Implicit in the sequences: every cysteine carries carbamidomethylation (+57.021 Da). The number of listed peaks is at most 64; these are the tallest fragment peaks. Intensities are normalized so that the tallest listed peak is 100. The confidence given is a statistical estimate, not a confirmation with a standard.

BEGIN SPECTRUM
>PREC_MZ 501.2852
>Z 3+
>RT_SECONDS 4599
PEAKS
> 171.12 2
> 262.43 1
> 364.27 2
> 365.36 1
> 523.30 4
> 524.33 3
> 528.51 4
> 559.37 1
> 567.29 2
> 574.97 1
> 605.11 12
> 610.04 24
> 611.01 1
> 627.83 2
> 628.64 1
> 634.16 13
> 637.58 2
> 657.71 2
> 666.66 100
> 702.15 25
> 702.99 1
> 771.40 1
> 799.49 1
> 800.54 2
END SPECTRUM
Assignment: VALYRQPDEVLAK
Confidence: 99%
Next best: none
Modified residues: none
Chemical formula: C68H112N18O20
Monoisotopic mass: 1500.8300 Da
Matched intensity: 78%
Bonds covered: 3 of 12
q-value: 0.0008
Protein match: Lipoprotein (Bd3070, Q6MIS8)
Order taken from the database: Y4-K13
Fragment matches: 610.04 (y10++) | 634.16 (b11-H2O++) | 666.66 (y11++) | 702.15 (y12++)

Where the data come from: Proteins were proteolysed with trypsin. Fragmented using CID. Fragments were measured at unit resolution, so match them within 0.5 m/z.